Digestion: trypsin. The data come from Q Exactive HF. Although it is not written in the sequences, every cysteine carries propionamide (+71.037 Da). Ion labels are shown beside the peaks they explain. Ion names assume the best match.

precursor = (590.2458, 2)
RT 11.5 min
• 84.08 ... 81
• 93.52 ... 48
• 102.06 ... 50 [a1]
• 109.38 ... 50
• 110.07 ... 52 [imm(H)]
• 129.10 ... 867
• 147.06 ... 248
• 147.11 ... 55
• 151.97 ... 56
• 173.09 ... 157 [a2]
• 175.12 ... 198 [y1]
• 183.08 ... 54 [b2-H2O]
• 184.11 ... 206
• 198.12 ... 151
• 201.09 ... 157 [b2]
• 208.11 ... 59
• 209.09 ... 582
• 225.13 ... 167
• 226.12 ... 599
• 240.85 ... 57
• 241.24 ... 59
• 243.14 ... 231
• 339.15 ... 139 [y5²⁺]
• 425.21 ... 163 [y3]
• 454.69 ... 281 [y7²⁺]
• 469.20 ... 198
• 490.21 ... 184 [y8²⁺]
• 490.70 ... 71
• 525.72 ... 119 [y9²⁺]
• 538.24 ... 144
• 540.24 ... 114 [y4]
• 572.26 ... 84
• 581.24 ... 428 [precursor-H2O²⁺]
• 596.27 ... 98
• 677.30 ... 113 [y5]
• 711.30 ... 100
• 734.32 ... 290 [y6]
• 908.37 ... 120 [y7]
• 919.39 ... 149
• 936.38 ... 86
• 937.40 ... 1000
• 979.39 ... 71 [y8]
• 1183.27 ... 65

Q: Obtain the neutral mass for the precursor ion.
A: It is 1178.477 Da, since (m/z − 1.00728) × 2 gives that value.

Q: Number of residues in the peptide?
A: It contains 10 residues.

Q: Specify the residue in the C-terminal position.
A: R, that is, arginine.

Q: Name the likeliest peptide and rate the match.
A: EAACGHDSYR
Confidence: 0.99
Other contenders: none

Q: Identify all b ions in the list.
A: b2.

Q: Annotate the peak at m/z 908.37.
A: The identity of the m/z 908.37 peak is y7: the last 7 residues (CGHDSYR), charge 1+.

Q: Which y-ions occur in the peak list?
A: y1, y3, y4, y5, y6, y7, y8 and y9.